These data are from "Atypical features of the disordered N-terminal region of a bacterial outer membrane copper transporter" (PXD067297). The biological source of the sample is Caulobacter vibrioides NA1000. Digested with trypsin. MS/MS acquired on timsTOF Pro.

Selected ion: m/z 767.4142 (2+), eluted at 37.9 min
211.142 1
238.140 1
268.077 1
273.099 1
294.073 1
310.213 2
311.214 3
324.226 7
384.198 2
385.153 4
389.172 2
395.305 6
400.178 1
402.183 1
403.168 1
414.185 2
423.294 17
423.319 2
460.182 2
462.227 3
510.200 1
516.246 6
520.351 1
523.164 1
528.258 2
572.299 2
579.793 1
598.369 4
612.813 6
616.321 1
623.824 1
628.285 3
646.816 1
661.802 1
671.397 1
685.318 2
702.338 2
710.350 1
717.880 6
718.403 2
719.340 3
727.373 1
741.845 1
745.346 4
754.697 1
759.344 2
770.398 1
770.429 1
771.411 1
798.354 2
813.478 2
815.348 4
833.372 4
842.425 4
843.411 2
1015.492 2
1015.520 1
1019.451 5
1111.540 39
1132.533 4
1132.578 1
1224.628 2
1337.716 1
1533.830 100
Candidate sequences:
#1 VPILPGDDEPALAAR, almost certain, 99%
Formula: C68H112N18O22
Calculated monoisotopic mass: 1532.8199 Da
Mass error: -3.9 ppm
Bond coverage: 7 of 14
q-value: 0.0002
Protein: Phosphoribosylglycinamide formyltransferase (purN, A0A0H3C8S7)
Location: 159-173
What each peak is: 1533.83 [precursor] | 1111.54 [y11] | 423.29 [b4] | 324.23 [int. PIL] | 395.31 [a4] | 717.88 [y14 2+] | 612.81 [y12 2+] | 598.37 [y6] | 842.43 [y8] | 310.21 [b3] | 1224.63 [y12] | 1015.52 [b10-H2O] | 1337.72 [y13] | 520.35 [b5]